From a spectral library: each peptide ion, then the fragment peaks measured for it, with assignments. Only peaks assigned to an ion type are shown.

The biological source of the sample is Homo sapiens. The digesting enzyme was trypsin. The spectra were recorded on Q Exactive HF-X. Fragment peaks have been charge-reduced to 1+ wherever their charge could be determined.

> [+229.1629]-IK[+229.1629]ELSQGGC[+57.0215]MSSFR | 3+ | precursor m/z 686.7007
peak 230.171 100 "tag ion"
peak 2058.091 49 "prec"
peak 175.119 47 "y1"
peak 829.557 35 "b3"
peak 1403.811 15 "a9"
peak 120.081 15 "imm. F"
peak 942.641 15 "b4"
peak 1431.807 14 "b9"
peak 801.564 13 "a3"
peak 901.367 12 "y8"
peak 1116.460 12 "y10"
peak 1715.848 11 "y13"
peak 1271.776 10 "b8"
peak 1157.733 9 "b6"
peak 1029.673 9 "b5"
peak 158.093 9 "y1-NH3"
peak 343.255 8 "b1"
peak 133.043 8 "imm. C(cam)"
peak 315.260 8 "a1"
peak 1229.541 7 "y11"
peak 101.071 7 "imm. Q"
peak 1129.738 6 "a6"
peak 104.053 6 "imm. M"
peak 112.087 5 "imm. R-NH3"
peak 305.162 5 "y2-NH3"
peak 1029.426 5 "y9"
peak 700.513 4 "b2"
peak 1649.879 4 "b11"
peak 1214.755 4 "b7"
peak 672.519 4 "a2"
peak 627.293 3 "y5"
Conf.: 99%

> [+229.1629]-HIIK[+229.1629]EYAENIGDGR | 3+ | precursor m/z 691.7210
peak 232.141 100 "y2"
peak 230.171 88 "tag ion"
peak 367.230 39 "b1"
peak 1556.887 27 "b9"
peak 480.314 18 "b2"
peak 1079.700 17 "b5"
peak 175.119 16 "y1"
peak 1442.844 15 "b8"
peak 1242.764 14 "b6"
peak 339.235 12 "a1"
peak 158.093 10 "y1-NH3"
peak 110.071 10 "imm. H"
peak 1313.802 9 "b7"
peak 994.461 9 "y9"
peak 631.317 9 "y6"
peak 215.114 8 "y2-NH3"
peak 593.399 8 "b3"
peak 831.397 7 "y8"
peak 1051.705 7 "a5"
peak 1480.764 7 "y11"
peak 1214.770 6 "a6"
peak 404.190 5 "y4"
peak 452.319 5 "a2"
peak 112.087 5 "imm. R-NH3"
peak 475.833 4 "b4++"
peak 517.275 4 "y5"
peak 760.359 4 "y7"
peak 136.076 4 "imm. Y"
peak 387.163 3 "y4-NH3"
peak 614.291 2 "y6-NH3"
peak 686.051 2 "prec-NH3+++"
peak 330.141 2 "y3-NH3"
peak 102.055 2 "imm. E"
peak 228.135 2 "internal NI"
Conf.: 99%

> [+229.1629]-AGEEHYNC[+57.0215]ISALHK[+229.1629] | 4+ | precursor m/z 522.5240
peak 110.071 100 "imm. H"
peak 230.171 85 "tag ion"
peak 376.276 73 "y1"
peak 616.316 52 "b4"
peak 513.336 52 "y2"
peak 1030.483 43 "b7"
peak 753.376 41 "b5"
peak 257.172 40 "y2++"
peak 487.273 29 "b3"
peak 1190.512 25 "b8"
peak 1162.515 23 "a8"
peak 136.076 21 "imm. Y"
peak 686.814 12 "b10-H2O++"
peak 626.423 10 "y3"
peak 358.231 9 "b2"
peak 458.722 8 "b6++"
Conf.: 99%